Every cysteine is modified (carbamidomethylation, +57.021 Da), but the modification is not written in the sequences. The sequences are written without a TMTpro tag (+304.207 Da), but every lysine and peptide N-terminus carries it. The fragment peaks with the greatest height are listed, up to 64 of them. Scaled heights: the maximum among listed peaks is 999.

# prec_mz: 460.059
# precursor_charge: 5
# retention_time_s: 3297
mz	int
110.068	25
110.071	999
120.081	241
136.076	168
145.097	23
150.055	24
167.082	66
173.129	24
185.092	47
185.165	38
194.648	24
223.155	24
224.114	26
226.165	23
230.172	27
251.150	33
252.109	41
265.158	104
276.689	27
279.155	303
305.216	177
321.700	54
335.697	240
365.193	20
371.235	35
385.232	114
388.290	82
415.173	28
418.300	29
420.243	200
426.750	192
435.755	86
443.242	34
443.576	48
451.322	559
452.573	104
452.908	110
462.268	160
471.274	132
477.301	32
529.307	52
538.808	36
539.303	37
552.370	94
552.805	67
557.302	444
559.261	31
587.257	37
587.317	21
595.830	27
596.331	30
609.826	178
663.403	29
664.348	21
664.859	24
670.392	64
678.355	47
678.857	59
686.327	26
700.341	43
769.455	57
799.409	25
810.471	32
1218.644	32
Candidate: DHLVTAYNHLFETK
Match confidence: 0.99
Also possible: none close
Modifications: only the fixed ones | Explained intensity: 83% | Bond coverage: 11 of 13 | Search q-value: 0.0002 | Taxon: Homo sapiens | Observed mass: 2295.259 Da | Order not shown by the fragments: L10-E12
Assigned peaks: {"y1 +K": 451.32, "y1++": 226.17, "y2 +T": 552.37, "y2++": 276.69, "b1 +D": 420.24, "b2 +H": 557.30, "b2++": 279.16, "b3 +L": 670.39, "b3++": 335.70, "b4 +V": 769.46, "b4++": 385.23, "b5++ +T": 435.76, "b6++ +A": 471.27, "b7++ +Y": 552.81, "b8 +N": 1218.64, "b8++": 609.83, "b9++ +H": 678.36, "b9+++": 452.57, "y3-H2O": 663.40, "y4-H2O": 810.47, "b5-H2O++": 426.75, "b6-H2O++": 462.27, "a2": 529.31, "int. HL-CO": 223.16, "int. NH-CO": 224.11, "int. HL": 251.15, "int. NH": 252.11, "int. NHL": 365.19, "int. YNH": 415.17, "imm H": 110.07, "imm F": 120.08, "imm Y": 136.08, "cleaved tag": 305.22, "b9+++ isotope": 452.91, "b9++ isotope": 678.86}

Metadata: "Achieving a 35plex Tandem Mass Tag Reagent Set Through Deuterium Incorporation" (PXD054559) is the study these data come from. The analysed material came from Homo sapiens. Conditions of this sample: material: cells. Enzyme: trypsin. Fragmentation | HCD.